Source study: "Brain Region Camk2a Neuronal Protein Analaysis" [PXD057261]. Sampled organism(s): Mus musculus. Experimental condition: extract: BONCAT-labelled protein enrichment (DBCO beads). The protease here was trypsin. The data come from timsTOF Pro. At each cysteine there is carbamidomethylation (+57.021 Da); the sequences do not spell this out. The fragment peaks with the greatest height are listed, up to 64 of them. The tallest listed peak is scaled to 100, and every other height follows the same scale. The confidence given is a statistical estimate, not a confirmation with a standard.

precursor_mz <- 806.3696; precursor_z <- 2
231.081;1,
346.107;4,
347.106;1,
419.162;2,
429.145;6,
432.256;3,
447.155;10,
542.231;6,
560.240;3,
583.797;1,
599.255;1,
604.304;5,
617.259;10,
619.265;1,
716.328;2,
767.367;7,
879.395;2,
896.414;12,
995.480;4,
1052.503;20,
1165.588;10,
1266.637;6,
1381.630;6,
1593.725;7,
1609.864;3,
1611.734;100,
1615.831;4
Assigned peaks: 432.256 y3 +KER; 604.304 y5 +GD; 767.367 y6 +Y; 896.414 y7 +E; 995.480 y8 +V; 1052.503 y9 +G; 1165.588 y10 +L; 1266.637 y11 +T; 231.081 b2 +(+27.99)-AM; 346.107 b3 +D; 447.155 b4 +T; 560.240 b5 +L; 617.259 b6 +G; 716.328 b7 +V; 879.395 y7-NH3; 429.145 b4-H2O; 542.231 b5-H2O; 599.255 b6-H2O; 419.162 a4; 1611.734 precursor
Candidates, best first:
1. (+27.99)-AMDTLGVEYGDKER, probability 85%
Modified residues: formylation on the N-terminus
Elemental formula: C67H106N18O26S
Calculated monoisotopic mass: 1610.7246 Da
Precursor error: +0.0 ppm
Explained intensity: 90%
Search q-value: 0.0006
Observed mass: 1610.725 Da